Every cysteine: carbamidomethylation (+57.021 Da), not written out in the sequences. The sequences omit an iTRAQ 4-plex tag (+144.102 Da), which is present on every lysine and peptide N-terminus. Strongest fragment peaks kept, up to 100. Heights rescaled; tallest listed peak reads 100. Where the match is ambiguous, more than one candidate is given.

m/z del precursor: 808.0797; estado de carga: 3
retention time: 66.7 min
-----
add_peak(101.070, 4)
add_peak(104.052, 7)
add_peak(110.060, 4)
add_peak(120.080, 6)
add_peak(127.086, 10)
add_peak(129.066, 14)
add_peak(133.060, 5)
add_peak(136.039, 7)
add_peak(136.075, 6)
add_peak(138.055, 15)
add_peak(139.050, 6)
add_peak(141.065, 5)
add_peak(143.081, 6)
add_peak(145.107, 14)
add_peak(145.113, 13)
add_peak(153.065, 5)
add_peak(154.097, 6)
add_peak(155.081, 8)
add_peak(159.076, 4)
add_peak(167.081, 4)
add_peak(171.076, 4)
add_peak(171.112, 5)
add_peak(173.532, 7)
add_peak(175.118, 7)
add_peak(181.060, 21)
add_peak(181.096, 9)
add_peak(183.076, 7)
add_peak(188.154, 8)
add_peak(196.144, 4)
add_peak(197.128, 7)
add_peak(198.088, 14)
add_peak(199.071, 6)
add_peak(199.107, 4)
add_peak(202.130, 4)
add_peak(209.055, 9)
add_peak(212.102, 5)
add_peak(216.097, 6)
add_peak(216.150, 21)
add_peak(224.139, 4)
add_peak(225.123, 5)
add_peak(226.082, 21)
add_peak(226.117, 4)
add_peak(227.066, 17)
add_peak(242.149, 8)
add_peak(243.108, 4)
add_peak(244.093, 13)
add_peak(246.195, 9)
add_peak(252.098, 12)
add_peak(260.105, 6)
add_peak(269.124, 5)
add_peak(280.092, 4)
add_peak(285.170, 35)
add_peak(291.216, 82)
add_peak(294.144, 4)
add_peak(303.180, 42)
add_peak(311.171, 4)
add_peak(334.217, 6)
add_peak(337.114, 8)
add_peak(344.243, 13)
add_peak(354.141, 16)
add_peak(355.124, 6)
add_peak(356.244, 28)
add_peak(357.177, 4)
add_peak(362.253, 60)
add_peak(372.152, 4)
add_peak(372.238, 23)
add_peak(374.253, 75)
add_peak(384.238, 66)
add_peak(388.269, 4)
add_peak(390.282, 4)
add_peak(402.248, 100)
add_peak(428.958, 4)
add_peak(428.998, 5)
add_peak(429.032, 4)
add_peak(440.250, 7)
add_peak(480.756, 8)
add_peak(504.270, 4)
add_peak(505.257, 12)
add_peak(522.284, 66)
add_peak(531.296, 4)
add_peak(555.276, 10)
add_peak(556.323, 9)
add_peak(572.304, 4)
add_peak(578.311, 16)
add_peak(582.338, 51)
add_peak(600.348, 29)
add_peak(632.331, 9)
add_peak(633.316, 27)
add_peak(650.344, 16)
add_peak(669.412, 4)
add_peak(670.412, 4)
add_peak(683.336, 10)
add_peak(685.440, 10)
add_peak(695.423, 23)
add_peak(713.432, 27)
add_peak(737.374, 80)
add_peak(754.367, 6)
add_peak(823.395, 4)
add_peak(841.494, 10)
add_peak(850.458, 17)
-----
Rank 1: ASVPTIQDQASAMQLSQCAK (confident)
PTMs: only the fixed ones | Calculated mass: 2421.2236 Da | Explained intensity: 69% | Cleavages seen: 13 of 19 | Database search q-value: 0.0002 | Neutral mass: 2421.217 Da
Fragment annotation:
402.248 → b3
291.216 → y1
737.374 → y5
374.253 → a3
384.238 → b3-18
522.284 → y3
362.253 → y2
582.338 → b5-18
303.180 → b2
285.170 → b2-18
600.348 → b5
713.432 → b6
633.316 → y4-17
695.423 → b6-18
216.150 → b1
850.458 → y6
650.344 → y4
198.088 → int. SQ-18
244.093 → int. QD
344.243 → y2-18
505.257 → y3-17
685.440 → a6
683.336 → int. PTIQDQ
555.276 → y8^2+
841.494 → b7
181.096 → int. PT-18
632.331 → y4-18
242.149 → int. IQ
480.756 → y7-18^2+
188.154 → a1
104.052 → M immonium
197.128 → int. VP
440.250 → int. PTIQ
260.105 → int. MQ
216.097 → int. SQ
141.065 → int. AS-18
171.112 → int. PT-28
101.070 → Q immonium
357.177 → int. IQD
372.152 → int. QDQ
199.107 → int. PT
504.270 → y3-18
159.076 → int. AS

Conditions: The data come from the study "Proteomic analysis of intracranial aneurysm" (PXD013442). The sample originates from Homo sapiens. Sample details: material: brain vessel tissue; groups in itraq mix: control and three intracranial aneurysm subgroups (pooled). The protein sample was treated with trypsin for digestion. The measurements used LTQ Orbitrap as the mass spectrometer and HCD for fragmentation.